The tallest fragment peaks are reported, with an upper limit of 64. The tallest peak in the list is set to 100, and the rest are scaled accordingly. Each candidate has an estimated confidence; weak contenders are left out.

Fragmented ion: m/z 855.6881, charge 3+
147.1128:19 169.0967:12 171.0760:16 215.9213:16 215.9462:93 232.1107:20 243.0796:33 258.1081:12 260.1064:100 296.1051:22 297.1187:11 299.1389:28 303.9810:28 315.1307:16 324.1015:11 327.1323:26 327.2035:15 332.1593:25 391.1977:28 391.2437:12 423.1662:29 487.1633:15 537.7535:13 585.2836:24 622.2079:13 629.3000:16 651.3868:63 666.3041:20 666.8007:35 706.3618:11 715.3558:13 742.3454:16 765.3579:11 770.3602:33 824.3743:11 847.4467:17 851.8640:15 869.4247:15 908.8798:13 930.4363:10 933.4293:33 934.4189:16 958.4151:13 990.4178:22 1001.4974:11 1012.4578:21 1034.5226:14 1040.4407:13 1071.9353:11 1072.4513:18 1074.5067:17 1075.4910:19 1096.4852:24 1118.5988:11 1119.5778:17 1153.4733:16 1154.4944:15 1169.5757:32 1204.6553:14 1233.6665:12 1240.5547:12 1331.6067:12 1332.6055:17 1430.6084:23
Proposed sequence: VC[+57.0215]YYYDGDVGNYYYGQGHPM[+15.9949]K
Estimated confidence: 0.70
Other contenders: VC[+57.0215]YYYDGDVGNYYYGQGHP[+15.9949]MK (prob. 0.25)
Peak labels, assuming the first:
m/z 147.1128: y1
m/z 391.1977: y3
m/z 585.2836: y5
m/z 770.3602: y7
m/z 933.4293: y8
m/z 1096.4852: y9
m/z 1430.6084: y12
m/z 765.3579: y13^2
m/z 908.8798: y16^2
m/z 990.4178: y17^2
m/z 1071.9353: y18^2
m/z 1153.4733: y19^2
m/z 260.1064: b2
m/z 423.1662: b3
m/z 327.2035: y3-CH4SO
m/z 706.3618: y7-CH4SO
m/z 869.4247: y8-CH4SO
m/z 958.4151: y17-CH4SO^2
m/z 232.1107: a2
m/z 487.1633: internal-C[+57.0215]YY

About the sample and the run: Species of origin: Bos taurus. Holstein bull calves were fed a high or moderate plane of nutrition for the first 12 weeks of life. Testes parenchyma proteomes were compared to see how early life nutrition affects testicular development. Experimental condition: material: testes parenchyma. Proteolysis was carried out with trypsin. Mass spectrometer: Q Exactive. Fragmentation method: HCD.